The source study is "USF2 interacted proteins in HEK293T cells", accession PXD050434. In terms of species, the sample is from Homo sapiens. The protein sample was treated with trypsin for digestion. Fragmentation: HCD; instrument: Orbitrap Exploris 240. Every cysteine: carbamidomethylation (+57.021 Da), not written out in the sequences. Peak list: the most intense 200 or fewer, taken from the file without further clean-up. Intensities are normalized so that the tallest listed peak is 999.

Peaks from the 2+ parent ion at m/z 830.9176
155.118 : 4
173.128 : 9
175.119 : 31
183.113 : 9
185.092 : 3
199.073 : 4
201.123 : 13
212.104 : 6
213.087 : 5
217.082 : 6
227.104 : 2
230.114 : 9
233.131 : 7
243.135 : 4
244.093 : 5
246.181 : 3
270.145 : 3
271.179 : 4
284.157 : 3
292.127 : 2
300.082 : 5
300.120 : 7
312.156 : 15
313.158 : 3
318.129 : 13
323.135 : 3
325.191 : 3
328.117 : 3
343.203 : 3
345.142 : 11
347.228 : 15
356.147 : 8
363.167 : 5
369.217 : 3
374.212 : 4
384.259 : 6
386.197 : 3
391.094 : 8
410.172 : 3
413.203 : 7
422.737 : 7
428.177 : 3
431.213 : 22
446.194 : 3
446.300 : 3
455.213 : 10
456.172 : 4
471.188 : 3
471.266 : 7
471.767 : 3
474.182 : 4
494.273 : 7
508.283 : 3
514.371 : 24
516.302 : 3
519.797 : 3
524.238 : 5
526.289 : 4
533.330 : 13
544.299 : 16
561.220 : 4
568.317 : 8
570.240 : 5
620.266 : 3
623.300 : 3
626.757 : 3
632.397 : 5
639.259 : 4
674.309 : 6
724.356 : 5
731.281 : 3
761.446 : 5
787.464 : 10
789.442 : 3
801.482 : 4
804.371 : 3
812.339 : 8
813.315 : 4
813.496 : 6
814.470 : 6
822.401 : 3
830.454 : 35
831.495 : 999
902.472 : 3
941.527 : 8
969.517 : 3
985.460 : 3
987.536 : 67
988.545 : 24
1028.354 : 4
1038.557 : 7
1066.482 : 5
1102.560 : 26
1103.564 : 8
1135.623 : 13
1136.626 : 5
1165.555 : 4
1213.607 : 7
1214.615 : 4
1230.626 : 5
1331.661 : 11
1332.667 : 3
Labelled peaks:
ion	m/z
a2	173.128
b2-H2O	183.113
b2	201.123
y2	246.181
int(SET-H2O)	300.120
b3-H2O	312.156
b3-H2O iso1	313.158
int(SET)	318.129
int(TQD)	345.142
y3	347.228
int(PEE)	356.147
b4-H2O	413.203
b4	431.213
y4	446.300
int(PEEV)	455.213
int(ETQD)	474.182
y9(2+)	494.273
y5-NH3	516.302
y5	533.330
y6	632.397
b6	674.309
y7	761.446
prec-NH3(2+)	822.401
y9-H2O	969.517
y9	987.536
y9 iso1	988.545
y10	1102.560
y10 iso1	1103.564
y11-NH3	1213.607
y11-NH3 iso1	1214.615
y11	1230.626
y12	1331.661
y12 iso1	1332.667
Candidate peptides:
  LSETQDPEEVSVTVK, 99%
Modifications: none | Elemental formula: C70H117N17O29 | Calculated mass: 1659.8203 Da | Intensity explained: 20% | Cleavages seen: 11 of 14 | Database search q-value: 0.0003 | Neutral mass: 1659.821 Da | Specificity: one end was not made by the enzyme | Order taken from the database: L1-S2, P7-E8, V14-K15